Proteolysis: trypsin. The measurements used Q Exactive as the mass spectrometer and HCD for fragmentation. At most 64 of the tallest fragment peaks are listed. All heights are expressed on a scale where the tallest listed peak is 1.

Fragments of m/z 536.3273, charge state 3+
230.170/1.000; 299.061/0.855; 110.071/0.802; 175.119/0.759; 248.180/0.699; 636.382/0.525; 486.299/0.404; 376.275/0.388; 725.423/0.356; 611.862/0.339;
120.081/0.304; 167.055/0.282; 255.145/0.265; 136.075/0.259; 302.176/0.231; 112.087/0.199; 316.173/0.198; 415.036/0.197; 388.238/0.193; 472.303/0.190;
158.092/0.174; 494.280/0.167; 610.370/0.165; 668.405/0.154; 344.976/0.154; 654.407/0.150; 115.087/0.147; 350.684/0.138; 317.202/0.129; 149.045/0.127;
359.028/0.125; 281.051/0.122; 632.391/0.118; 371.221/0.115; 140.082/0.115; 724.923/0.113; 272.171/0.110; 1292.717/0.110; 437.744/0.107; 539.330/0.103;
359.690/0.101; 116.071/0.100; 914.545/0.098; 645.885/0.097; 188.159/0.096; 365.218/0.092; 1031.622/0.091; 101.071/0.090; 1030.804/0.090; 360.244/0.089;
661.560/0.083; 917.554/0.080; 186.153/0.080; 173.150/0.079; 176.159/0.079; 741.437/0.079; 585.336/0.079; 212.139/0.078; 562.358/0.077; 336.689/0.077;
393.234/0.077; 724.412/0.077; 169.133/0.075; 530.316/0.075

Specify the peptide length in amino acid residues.
Length: 11 residues.

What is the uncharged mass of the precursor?
1605.960 Da [(m/z − 1.00728) × 3].

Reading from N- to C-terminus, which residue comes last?
Arginine, i.e. R.

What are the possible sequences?
(+229.16)-SAPK(+229.16)EPPGLPR
P(correct): 99%
Other candidates: n/a

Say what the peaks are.
112.087 imm(R-NH3); 158.092 y1-NH3; 175.119 y1; 230.170 whole tag; 255.145 y2-NH3; 272.171 y2; 317.202 b1; 360.244 a2; 365.218 int(PPGL); 388.238 b2; 486.299 b5++; 539.330 y5; 610.370 y9++; 611.862 b8++; 636.382 y6; 645.885 y10++; 668.405 b9++